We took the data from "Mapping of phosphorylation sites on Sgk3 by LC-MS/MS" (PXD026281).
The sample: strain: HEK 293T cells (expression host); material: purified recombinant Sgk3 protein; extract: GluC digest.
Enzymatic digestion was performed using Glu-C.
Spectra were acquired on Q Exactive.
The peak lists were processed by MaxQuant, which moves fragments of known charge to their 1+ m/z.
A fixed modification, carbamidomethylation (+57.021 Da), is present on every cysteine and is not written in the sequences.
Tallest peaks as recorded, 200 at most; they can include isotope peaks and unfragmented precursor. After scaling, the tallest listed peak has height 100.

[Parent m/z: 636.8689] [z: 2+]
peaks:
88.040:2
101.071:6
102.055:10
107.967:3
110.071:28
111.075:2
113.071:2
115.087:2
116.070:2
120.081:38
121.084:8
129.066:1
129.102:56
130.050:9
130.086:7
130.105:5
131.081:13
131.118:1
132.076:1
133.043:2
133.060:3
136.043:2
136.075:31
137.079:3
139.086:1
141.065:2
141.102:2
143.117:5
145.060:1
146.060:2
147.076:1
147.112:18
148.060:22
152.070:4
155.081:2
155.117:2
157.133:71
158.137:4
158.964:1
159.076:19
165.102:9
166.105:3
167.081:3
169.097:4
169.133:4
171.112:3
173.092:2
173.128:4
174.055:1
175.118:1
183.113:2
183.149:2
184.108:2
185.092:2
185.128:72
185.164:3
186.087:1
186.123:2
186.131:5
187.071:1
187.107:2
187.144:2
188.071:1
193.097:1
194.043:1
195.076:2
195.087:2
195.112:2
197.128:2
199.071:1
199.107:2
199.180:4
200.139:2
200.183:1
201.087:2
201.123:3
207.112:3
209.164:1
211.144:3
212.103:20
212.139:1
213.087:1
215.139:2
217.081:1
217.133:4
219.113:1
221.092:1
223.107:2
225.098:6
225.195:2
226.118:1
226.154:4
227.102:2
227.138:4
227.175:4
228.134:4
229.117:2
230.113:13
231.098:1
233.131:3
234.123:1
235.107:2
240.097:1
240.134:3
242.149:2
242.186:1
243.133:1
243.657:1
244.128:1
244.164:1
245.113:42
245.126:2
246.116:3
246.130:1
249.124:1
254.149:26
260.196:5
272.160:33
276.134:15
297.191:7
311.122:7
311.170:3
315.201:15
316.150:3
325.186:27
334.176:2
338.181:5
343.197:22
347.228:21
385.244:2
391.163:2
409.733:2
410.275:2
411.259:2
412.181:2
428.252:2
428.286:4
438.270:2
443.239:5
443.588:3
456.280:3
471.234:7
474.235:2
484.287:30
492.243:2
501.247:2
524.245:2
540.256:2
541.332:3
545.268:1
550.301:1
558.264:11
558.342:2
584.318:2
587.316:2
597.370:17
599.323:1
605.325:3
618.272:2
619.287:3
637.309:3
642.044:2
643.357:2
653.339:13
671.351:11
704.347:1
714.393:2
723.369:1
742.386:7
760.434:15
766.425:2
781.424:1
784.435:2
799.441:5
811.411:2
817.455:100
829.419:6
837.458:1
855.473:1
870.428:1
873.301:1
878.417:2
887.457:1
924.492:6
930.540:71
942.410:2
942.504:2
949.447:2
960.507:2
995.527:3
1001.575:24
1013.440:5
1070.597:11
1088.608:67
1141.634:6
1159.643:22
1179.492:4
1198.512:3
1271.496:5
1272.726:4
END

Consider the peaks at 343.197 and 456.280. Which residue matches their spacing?
With a residue mass of 113.084, leucine or isoleucine (L/I) matches the gap of 113.083.

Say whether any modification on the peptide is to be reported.
No modification to report.

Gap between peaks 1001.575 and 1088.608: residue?
That is a gap of 87.033, so it matches serine (S) (residue mass 87.032).

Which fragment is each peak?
[(147.112, "y1 +K"), (260.196, "y2 +I"), (347.228, "y3 +S"), (484.287, "y4 +H"), (597.370, "y5 +L"), (760.434, "y6 +Y"), (817.455, "y7 +G"), (930.540, "y8 +L"), (1001.575, "y9 +A"), (1088.608, "y10 +S"), (1159.643, "y11 +A"), (185.128, "b2 +IA"), (272.160, "b3 +S"), (343.197, "b4 +A"), (456.280, "b5 +L"), (129.102, "y1-H2O"), (130.086, "y1-NH3"), (242.186, "y2-H2O"), (799.441, "y7-H2O"), (1070.597, "y10-H2O"), (1141.634, "y11-H2O"), (254.149, "b3-H2O"), (325.186, "b4-H2O"), (438.270, "b5-H2O"), (995.527, "b10-H2O"), (157.133, "a2"), (244.164, "a3"), (315.201, "a4"), (428.286, "a5"), (1272.726, "prec"), (131.081, "int. AS-CO"), (141.065, "int. AS-H2O"), (143.117, "int. LG-CO"), (159.076, "int. AS"), (171.112, "int. LG"), (173.128, "int. SI-CO"), (183.113, "int. SI-H2O"), (193.097, "int. GY-CO"), (201.123, "int. SI"), (212.103, "int. ASA-H2O"), (221.092, "int. GY"), (225.098, "int. HS"), (230.113, "int. ASA"), (242.149, "int. ALG"), (334.176, "int. LGY"), (338.181, "int. LHS"), (471.234, "int. GYLH"), (501.247, "int. YLHS"), (110.071, "imm. H"), (136.075, "imm. Y"), (111.075, "imm. H 13C"), (130.105, "y1-H2O 13C"), (137.079, "imm. Y 13C"), (158.137, "a2 13C")]

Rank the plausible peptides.
IASALGYLHSIK - 0.99

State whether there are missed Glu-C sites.
Zero.

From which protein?
Serine/threonine-protein kinase Sgk3 (SGK3, Q96BR1), residues 270 to 281.

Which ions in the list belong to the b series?
b2, b3, b4 and b5.